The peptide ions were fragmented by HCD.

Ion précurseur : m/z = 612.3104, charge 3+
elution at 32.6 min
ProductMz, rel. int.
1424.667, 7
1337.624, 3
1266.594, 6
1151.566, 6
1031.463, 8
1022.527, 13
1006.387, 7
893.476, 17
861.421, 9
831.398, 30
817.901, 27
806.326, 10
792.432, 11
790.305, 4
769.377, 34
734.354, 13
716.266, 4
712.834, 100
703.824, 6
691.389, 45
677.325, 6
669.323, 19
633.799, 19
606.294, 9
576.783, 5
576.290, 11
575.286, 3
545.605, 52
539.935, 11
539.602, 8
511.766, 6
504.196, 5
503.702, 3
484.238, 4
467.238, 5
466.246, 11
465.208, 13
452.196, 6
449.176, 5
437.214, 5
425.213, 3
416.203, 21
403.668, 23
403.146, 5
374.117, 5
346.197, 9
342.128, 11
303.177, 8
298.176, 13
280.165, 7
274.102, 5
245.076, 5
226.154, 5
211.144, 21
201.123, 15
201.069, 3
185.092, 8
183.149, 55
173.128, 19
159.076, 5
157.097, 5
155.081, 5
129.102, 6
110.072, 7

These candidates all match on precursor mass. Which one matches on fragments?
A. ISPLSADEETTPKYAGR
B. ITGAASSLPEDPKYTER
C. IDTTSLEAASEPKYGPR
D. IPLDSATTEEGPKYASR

A (ISPLSADEETTPKYAGR). Compare the matched b and y ions: 21 for A, 1 for B, 3 for C and 2 for D.

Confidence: very strong
Peak identities: 712.834 -> y13++, 183.149 -> PL-CO internal, 545.605 -> y15+++, 691.389 -> y6+, 769.377 -> y14++, 817.901 -> y15++, 211.144 -> PL internal, 633.799 -> y11++, 173.128 -> a2+, 669.323 -> y12++, 893.476 -> y8+, 201.123 -> b2+, 298.176 -> b3+, 1022.527 -> y9+, 576.290 -> y10++, 466.246 -> y4+, 792.432 -> y7+, 346.197 -> y6++, 861.421 -> y16++, 185.092 -> SP internal, 303.177 -> y3+, 1424.667 -> y13+, 280.165 -> b3-H2O+, 511.766 -> y9++, 1151.566 -> y10+, 703.824 -> y13-H2O++, 1266.594 -> y11+, 403.146 -> SADE internal, 157.097 -> SP-CO internal, 374.117 -> DEE internal, 159.076 -> SA internal, 226.154 -> PK internal, 274.102 -> SAD internal, 245.076 -> DE internal, 484.238 -> PLSAD internal, 1337.624 -> y12+